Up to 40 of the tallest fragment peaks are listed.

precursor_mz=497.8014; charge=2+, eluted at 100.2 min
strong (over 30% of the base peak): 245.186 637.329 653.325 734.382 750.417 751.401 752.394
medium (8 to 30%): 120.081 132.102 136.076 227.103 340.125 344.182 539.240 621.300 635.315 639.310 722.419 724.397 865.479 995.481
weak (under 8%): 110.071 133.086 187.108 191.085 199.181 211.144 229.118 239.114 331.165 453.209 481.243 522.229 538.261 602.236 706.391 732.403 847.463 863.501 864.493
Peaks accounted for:
mz,ion
637.33,b6
750.42,b7
245.19,y2
132.10,y1
722.42,a7
538.26,b5
863.50,b8
732.40,b7-18
239.11,b2
481.24,b4
110.07,immonium H
Best match: THLEGVLLL (confidence 0.99)
Chemical formula: C46H79N11O13
Theoretical neutral mass: 993.5859 Da
Explained intensity: 28%
Protein: Maestro heat-like repeat-containing protein family member 6 (MROH6, A6NGR9)
Species: Homo sapiens
Residues the ladder does not order: T1-H2, L3-E4

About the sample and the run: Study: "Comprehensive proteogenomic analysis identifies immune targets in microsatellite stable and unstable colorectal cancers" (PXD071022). Sample: Homo sapiens. Sample details: material: primary tumor tissue (colon); clinical group: colorectal adenocarcinoma; extract: HLA class I peptides (W6/32 immunoprecipitation). Which protease was used? None; the peptides were measured undigested. The instrument was Orbitrap Ascend.